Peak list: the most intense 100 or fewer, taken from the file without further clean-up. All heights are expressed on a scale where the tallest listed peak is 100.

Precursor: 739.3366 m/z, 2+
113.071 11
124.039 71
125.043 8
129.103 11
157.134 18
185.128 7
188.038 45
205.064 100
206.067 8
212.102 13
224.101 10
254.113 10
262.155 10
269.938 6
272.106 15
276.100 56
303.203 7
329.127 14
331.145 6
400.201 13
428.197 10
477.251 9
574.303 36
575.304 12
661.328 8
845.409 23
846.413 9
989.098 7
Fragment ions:
303.20 y3
477.25 y4
574.30 y5
661.33 y6
845.41 y8
205.06 b2
276.10 b3
129.10 y1-H2O
212.10 b3-CH4SO
157.13 internal AI-CO
185.13 internal AI
272.11 internal PC[Propionamide]
329.13 internal PC[Propionamide]G
331.15 internal C[Propionamide]GV
428.20 internal PC[Propionamide]GV
206.07 b2 isotope
575.30 y5 isotope
846.41 y8 isotope
Peptide matches:
  GM[Oxidation]AIEDPSSPC[Propionamide]GVK, probability 0.90
Calculated monoisotopic mass: 1476.6589 Da
Share of listed intensity explained: 66%
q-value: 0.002

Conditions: Proteins were proteolysed with trypsin. For these spectra the fragmentation method was HCD.